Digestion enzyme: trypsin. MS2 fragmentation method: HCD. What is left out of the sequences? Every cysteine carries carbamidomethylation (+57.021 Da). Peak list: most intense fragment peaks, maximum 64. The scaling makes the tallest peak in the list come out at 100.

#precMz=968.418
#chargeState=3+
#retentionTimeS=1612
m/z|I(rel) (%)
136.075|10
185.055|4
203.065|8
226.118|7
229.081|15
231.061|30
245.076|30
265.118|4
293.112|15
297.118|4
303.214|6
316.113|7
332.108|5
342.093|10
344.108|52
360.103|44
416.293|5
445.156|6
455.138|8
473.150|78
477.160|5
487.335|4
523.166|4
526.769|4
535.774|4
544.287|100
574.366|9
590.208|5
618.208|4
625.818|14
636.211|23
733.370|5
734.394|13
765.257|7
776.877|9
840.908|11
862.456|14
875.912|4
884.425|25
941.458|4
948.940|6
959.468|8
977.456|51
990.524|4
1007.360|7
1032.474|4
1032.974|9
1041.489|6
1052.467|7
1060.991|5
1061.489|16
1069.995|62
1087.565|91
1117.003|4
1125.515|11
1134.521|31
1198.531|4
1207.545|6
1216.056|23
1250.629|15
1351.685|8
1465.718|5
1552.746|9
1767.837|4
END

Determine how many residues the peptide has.
A total of 26 residues.

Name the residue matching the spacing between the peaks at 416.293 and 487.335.
Gap of 71.042 observed, consistent with residue mass 71.037 for alanine (A).

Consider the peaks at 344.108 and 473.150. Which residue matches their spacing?
The separation is 129.042, consistent with glutamate (E) at residue mass 129.043.

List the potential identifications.
(ac)-ADDEYEGQGESGASNTYPQQCSALRK (high)

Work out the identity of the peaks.
136.08 = Imm-Y | 203.07 = int. DD-28 | 226.12 = int. PQ | 229.08 = b2 | 231.06 = int. DD | 245.08 = int. DE | 265.12 = int. TY | 293.11 = int. EY | 303.21 = y2 | 316.11 = a3 | 342.09 = int. DDE-18 | 344.11 = b3 | 360.10 = int. DDE | 416.29 = y3 | 445.16 = a4 | 455.14 = b4-18 | 473.15 = b4 | 487.34 = y4 | 523.17 = int. DDEY | 535.77 = y9-17^2+ | 544.29 = y9^2+ | 574.37 = y5 | 618.21 = b5-18 | 625.82 = y10^2+ | 636.21 = b5 | 733.37 = y12^2+ | 734.39 = y6 | 765.26 = b6 | 776.88 = y13^2+ | 840.91 = y15^2+ | 862.46 = y7 | 875.91 = y16-17^2+ | 884.43 = y16^2+ | 948.94 = y17^2+ | 977.46 = y18^2+ | 990.52 = y8 | 1007.36 = b9 | 1032.47 = y19-18^2+ | 1032.97 = y19-17^2+ | 1041.49 = y19^2+ | 1060.99 = y20-18^2+ | 1061.49 = y20-17^2+ | 1070.00 = y20^2+ | 1087.57 = y9 | 1125.52 = y21-18^2+ | 1134.52 = y21^2+ | 1207.55 = y22-17^2+ | 1216.06 = y22^2+ | 1250.63 = y10 | 1351.69 = y11 | 1465.72 = y12 | 1552.75 = y13 | 1767.84 = y16

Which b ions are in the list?
b2, b3, b4, b5, b6 and b9.

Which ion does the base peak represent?
At m/z 544.287: y9^2+, corresponding to the last 9 residues (PQQCSALRK), charge 2+.

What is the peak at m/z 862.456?
The annotation at m/z 862.456 is y7, which stands for the last 7 residues (QCSALRK), charge 1+.

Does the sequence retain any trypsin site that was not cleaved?
Number missed: 1, directly after R25.